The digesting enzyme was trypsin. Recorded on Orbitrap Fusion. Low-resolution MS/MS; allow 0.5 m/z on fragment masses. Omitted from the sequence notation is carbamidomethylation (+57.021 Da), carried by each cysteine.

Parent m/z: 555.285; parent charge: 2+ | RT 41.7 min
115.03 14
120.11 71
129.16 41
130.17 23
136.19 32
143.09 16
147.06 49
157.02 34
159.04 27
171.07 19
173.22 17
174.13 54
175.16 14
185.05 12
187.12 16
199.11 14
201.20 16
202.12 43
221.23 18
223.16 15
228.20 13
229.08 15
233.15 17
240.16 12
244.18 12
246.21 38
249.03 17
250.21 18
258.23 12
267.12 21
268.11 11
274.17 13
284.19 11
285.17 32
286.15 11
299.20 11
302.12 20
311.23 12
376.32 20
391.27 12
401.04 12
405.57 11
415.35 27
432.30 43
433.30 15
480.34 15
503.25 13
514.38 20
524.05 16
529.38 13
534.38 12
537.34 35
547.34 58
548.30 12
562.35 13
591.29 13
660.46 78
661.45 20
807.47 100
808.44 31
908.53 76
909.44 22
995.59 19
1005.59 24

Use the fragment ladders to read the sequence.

The 2+ precursor ion, m/z 555.285, has neutral mass 1108.555 Da.

From the C-terminus, the y series, with water plus one proton (19.018) as its origin:
y1 147.06: +128.04 = K/Q
y2 246.21: +99.15 = V
y3 432.30: +186.09 = W
y4 547.34: +115.04 = D
y5 660.46: +113.12 = L/I
y6 807.47: +147.01 = F
y7 908.53: +101.06 = T
y8 995.59: +87.06 = S
Delta mass, final y ion to intact peptide (MH+): 113.97 = N

matched_peptide = NSTFLDWVK; calculated_mass = 1108.555 Da. The ladders do not distinguish L from I or K from Q.

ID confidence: 99%
Fragment matches:
120.11,F immonium
129.16,y1-H2O
147.06,y1
159.04,W immonium
174.13,a2
185.05,b2-NH3
202.12,b2
228.20,y2-H2O
246.21,y2
274.17,y4++
285.17,b3-H2O
432.30,y3
433.30,y3 M+1
547.34,y4
548.30,y4 M+1
660.46,y5
661.45,y5 M+1
807.47,y6
808.44,y6 M+1
908.53,y7
909.44,y7 M+1
995.59,y8